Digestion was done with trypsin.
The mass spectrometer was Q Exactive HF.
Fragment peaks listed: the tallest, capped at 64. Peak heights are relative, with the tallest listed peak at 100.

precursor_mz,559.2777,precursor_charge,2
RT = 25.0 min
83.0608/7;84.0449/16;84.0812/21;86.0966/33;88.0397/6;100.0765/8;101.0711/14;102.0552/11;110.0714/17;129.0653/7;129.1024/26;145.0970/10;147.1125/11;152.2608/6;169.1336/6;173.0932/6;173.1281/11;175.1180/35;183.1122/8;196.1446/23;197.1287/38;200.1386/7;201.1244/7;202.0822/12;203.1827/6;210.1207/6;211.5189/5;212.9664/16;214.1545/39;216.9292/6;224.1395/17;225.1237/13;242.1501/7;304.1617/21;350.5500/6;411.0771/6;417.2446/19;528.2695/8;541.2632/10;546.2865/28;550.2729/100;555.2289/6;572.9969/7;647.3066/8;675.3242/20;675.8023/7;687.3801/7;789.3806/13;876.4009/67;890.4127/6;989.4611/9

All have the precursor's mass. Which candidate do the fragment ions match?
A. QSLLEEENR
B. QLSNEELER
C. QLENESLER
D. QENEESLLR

QLSNEELER (B).

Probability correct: 0.99
What each peak is:
y1+	175.1180
y2+	304.1617
y3+	417.2446
y4+	546.2865
y5+	675.3242
y6+	789.3806
y7+	876.4009
b2+	242.1501
y4-H2O+	528.2695
b2-H2O+	224.1395
b2-NH3+	225.1237
a1+	101.0711
a2+	214.1545
prec-H2O++	550.2729
LS-CO internal	173.1281
LS-H2O internal	183.1122
LS internal	201.1244
SN internal	202.0822
imm(E-H2O)	84.0449
imm(L/I)	86.0966
imm(E)	102.0552